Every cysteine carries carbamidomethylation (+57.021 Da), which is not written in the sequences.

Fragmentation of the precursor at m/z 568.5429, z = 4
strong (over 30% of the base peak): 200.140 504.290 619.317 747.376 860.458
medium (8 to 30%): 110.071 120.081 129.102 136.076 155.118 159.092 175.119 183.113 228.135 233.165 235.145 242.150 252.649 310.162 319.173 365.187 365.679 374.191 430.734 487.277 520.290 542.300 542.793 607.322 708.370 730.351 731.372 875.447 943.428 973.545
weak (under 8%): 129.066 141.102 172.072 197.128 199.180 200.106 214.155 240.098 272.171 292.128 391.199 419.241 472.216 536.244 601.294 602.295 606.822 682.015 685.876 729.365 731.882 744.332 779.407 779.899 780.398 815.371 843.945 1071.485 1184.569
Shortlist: {"NLGNWKEEAQQLLQN(+0.98)GKSGR": "confident, 99%"}
Molecular formula: C96H155N31O33
Calculated mass: 2270.1404 Da
Cleavages seen: 10 of 19
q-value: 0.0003
Protein: Laminin subunit gamma-2 (LAMC2, Q13753)
Protein positions: 898-917
Neutral mass: 2270.142 Da
Marked peaks:
* 200.140 = a2
* 619.317 = y6
* 747.376 = y7
* 504.290 = y5
* 860.458 = y8
* 159.092 = immonium W
* 228.135 = b2
* 252.649 = y5^2
* 730.351 = y7-NH3
* 365.679 = y7-NH3^2
* 319.173 = y3
* 973.545 = y9
* 430.734 = y8^2
* 175.119 = y1
* 542.793 = y10-NH3^2
* 365.187 = y7-H2O^2
* 487.277 = y9^2
* 310.162 = y6^2
* 242.150 = internal QL
* 374.191 = y7^2
* 542.300 = y10-H2O^2
* 729.365 = y7-H2O
* 214.155 = internal QL-CO
* 780.398 = y14^2 13C
* 602.295 = y6-NH3
* 606.822 = y11-NH3^2
* 843.945 = y15^2
* 682.015 = y18^3
* 172.072 = internal GN
* 779.899 = y14^2

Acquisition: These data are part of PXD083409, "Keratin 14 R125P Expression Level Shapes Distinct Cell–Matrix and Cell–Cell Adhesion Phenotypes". The sample derives from Homo sapiens. Recorded for this sample: material: integrin adhesion complexes from keratinocytes; time: 72 h culture; extract: DTBP-crosslinked integrin adhesion complex isolation, in-gel trypsin digestion. The peptides result from digestion with trypsin. Acquisition was done on Q Exactive HF.